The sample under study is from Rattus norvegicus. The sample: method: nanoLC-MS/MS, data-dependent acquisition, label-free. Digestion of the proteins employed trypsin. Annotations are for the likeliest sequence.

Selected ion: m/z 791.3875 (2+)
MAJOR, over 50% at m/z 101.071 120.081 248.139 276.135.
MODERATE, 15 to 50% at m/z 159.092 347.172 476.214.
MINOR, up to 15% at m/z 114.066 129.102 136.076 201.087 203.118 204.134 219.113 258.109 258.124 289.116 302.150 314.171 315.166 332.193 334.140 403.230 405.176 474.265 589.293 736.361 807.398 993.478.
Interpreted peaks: y2 +GK 204.134 | y3 +Q 332.193 | y4 +A 403.230 | y5 +A 474.265 | y7 +FD 736.361 | y8 +A 807.398 | b2 +[Carbamidomethyl]-AF 276.135 | b3 +A 347.172 | b4 +E 476.214 | b5 +L 589.293 | b8 +WAF 993.478 | y1-H2O 129.102 | y3-NH3 315.166 | b2-H2O 258.124 | a1 101.071 | a2 248.139 | internal AE 201.087 | internal FA 219.113 | internal DAA 258.109 | internal AEL 314.171 | internal AFD 334.140 | internal AFDA 405.176 | imm. F 120.081 | imm. W 159.092
Best hit: [Carbamidomethyl]-AFAELWAFDAAQGK - fair, 70%
Neutral mass: 1580.760 Da